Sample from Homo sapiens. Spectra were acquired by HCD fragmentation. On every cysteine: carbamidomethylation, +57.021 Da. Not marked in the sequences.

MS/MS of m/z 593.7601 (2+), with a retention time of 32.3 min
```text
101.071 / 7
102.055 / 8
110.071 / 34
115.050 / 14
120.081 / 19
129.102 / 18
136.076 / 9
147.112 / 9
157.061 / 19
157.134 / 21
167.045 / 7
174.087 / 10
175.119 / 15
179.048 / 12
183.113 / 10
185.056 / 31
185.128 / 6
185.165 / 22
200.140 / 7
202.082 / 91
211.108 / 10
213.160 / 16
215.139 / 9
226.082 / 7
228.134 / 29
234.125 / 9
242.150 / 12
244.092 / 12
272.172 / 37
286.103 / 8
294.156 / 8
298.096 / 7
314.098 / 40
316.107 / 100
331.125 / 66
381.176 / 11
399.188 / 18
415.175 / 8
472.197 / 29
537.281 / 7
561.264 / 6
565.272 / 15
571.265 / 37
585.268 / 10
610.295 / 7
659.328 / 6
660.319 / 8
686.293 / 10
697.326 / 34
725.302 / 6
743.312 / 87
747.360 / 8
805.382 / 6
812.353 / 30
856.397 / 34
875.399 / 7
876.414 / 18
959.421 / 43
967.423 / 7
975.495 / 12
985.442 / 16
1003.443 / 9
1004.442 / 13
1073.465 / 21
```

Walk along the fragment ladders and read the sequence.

Taking the precursor at m/z 593.7601 with its charge of 2+, we get a neutral mass of 1185.506 Da.

y series from the C-terminal end, starting value H2O + H+ (19.018):
y1 179.048: +160.030 = C(+57.02)
y2 316.107: +137.059 = H
y3 415.175: +99.068 = V
y4 472.197: +57.022 = G
y5 571.265: +99.068 = V
y6 686.293: +115.028 = D
y7 743.312: +57.019 = G
y8 856.397: +113.085 = L/I
y9 985.442: +129.045 = E
Last y ion to MH+: 201.07 = a gap that could be N + S

b ions, from the N-terminus, starting at a proton (1.007):
b2 202.082: +201.075 = a gap that could be N + S
b3 331.125: +129.043 = E

Combined: (201.075 Da)ELGDVGVHC. These steps give only the mass of each gap. Mass does not tell L from I, so L stands for either.

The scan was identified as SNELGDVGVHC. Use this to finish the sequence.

The gap of 201.075 is SN, calculated 201.075.
The whole peptide comes to 1185.508 Da, against 1185.506 measured.

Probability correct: 0.99
Fragment assignments: 102.055 immonium E | 110.071 immonium H | 174.087 a2 | 179.048 y1 | 185.056 b2-NH3 | 202.082 b2 | 226.082 NE-H2O internal | 244.092 NE internal | 294.156 GVH internal | 298.096 y2-H2O | 314.098 b3-NH3 | 316.107 y2 | 331.125 b3 | 415.175 y3 | 472.197 y4 | 571.265 y5 | 686.293 y6 | 725.302 y7-H2O | 743.312 y7 | 856.397 y8 | 967.423 y9-H2O | 985.442 y9